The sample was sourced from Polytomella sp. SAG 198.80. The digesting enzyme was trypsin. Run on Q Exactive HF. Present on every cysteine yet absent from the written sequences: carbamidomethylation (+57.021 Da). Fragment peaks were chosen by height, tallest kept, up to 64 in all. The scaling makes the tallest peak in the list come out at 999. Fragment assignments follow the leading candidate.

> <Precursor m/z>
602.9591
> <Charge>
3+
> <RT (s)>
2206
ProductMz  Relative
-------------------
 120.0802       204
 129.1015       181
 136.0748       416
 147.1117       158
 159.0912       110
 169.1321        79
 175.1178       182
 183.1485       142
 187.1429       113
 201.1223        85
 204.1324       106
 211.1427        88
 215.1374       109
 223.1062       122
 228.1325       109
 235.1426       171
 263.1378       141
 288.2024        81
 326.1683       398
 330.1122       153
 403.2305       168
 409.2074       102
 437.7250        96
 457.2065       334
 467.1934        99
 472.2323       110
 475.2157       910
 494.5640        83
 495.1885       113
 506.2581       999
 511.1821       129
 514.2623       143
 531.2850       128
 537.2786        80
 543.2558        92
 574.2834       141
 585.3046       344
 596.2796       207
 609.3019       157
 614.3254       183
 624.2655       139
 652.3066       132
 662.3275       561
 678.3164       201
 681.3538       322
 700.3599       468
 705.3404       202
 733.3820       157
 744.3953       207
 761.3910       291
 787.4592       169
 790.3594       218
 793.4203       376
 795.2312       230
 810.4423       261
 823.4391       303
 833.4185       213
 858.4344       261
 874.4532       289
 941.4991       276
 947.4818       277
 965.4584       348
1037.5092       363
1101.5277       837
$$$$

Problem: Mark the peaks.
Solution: y1 +K = 147.1117 | y2 +G = 204.1324 | y4 +AQ = 403.2305 | y5 +Q = 531.2850 | y6 +M = 662.3275 | y7 +V = 761.3910 | b4 = 511.1821 | b5 +I = 624.2655 | y1-18 = 129.1015 | y5-17 = 514.2623 | b3-18 = 330.1122 | imm. Y = 136.0748

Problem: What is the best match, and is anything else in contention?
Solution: EM[Oxidation]AYIPLDPVMQAQGK
Estimated probability: 99%
Next best: none

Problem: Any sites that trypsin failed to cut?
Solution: It has none.

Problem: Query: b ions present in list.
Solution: b4 and b5.

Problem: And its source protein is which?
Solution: ADP,ATP carrier protein (PPAR00522_LOCUS7774, A0A7S0UWW6, Polytomella parva), residues 490 to 505 (not unique: other genes encoding it, 1).